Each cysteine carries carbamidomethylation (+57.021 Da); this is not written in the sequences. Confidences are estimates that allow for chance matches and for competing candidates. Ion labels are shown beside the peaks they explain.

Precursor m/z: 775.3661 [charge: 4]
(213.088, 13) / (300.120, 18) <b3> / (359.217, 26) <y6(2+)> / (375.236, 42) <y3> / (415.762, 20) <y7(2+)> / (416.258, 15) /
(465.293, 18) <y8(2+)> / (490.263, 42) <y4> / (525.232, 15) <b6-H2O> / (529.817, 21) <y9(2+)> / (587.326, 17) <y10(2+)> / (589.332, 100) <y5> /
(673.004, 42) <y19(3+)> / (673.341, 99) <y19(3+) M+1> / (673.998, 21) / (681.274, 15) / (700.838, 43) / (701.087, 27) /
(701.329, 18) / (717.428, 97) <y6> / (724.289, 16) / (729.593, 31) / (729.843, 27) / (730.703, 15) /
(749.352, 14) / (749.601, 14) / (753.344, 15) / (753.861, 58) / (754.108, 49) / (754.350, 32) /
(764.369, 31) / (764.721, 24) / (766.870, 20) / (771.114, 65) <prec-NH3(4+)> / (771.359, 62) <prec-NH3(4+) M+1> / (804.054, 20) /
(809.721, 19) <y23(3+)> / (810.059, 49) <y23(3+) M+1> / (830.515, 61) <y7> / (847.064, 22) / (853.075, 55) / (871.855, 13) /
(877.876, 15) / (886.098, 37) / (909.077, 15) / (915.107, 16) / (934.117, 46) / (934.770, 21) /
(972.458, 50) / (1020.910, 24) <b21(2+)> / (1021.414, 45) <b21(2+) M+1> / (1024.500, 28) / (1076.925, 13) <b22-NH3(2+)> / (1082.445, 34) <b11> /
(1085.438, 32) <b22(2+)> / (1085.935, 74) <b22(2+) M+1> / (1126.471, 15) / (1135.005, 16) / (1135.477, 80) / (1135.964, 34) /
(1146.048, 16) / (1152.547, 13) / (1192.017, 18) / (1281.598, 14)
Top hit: SPDGSVEHTGDNRTGAGDGDDEVIKVDLSR (prob. 90%)
Error: +5.4 ppm; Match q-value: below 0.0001; Measured neutral mass: 3097.435 Da

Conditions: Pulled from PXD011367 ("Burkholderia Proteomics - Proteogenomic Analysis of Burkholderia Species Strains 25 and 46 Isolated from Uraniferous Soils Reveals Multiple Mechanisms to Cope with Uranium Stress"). In terms of species, the sample is from Burkholderia sp. H5.7(2011). Two Burkholderia strains isolated from uranium-contaminated soil were grown in microcosms with or without uranyl nitrate to study how they cope with uranium stress. Cell proteomes from treated and untreated cultures at day 1, the time of maximum uranium depletion, were compared by label-free shotgun proteomics alongside genome sequencing. Experimental condition: strain: SRS-46; genome: SAMN08567954; material: cells; treatment: untreated (no uranium); dose: 0 µM uranium; time: 1 day; medium: 4 M medium with 0.04% yeast extract. The peptides result from digestion with trypsin. Spectra from Q Exactive.